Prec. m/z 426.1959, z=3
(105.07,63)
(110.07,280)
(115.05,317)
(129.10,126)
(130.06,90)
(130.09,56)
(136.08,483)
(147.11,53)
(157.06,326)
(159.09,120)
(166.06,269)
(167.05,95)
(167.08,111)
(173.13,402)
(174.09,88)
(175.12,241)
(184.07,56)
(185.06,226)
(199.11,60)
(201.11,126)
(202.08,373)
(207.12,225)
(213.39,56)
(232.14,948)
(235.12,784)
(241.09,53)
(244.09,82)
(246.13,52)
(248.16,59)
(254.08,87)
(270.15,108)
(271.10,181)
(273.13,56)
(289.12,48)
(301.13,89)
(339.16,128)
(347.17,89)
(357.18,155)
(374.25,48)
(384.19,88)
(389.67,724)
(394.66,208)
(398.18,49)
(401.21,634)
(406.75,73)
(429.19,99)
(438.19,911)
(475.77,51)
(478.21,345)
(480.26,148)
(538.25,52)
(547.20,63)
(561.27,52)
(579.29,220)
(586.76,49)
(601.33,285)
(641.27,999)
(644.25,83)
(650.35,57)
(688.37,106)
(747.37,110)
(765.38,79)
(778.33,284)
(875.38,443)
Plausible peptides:
1. SNSLPHYMDGR (firm, 99%)
Molecular formula: C53H81N17O18S; Bond coverage: 8 of 10; Neutral mass: 1275.566 Da; Residues the ladder does not order: S1-N2, S3-L4
What each peak is: 175.12 y1 | 232.14 y2 | 347.17 y3 | 174.09 y3 2+ | 478.21 y4 | 641.27 y5 | 778.33 y6 | 389.67 y6 2+ | 875.38 y7 | 438.19 y7 2+ | 538.25 y9 2+ | 202.08 b2 | 429.19 y7-H2O 2+ | 586.76 y10-NH3 2+ | 184.07 b2-H2O | 185.06 b2-NH3 | 271.10 b3-H2O | 384.19 b4-H2O | 207.12 int(PH-CO) | 235.12 int(PH) | 273.13 int(HY-CO) | 301.13 int(HY) | 547.20 int(HYMD) | 644.25 int(PHYMD) | 110.07 H immonium | 136.08 Y immonium

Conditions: Species: Maribacter sp. MAR_2009_72. The sample: strain: MAR_2009_72 (DSM 29384); material: cells; medium: HaHa_100V with 0.3 g/L casamino acids; treatment: galactose; dose: 2 g/L; time: harvest at OD600 0.25. Digestion protease: trypsin. Setup: Q Exactive HF, HCD.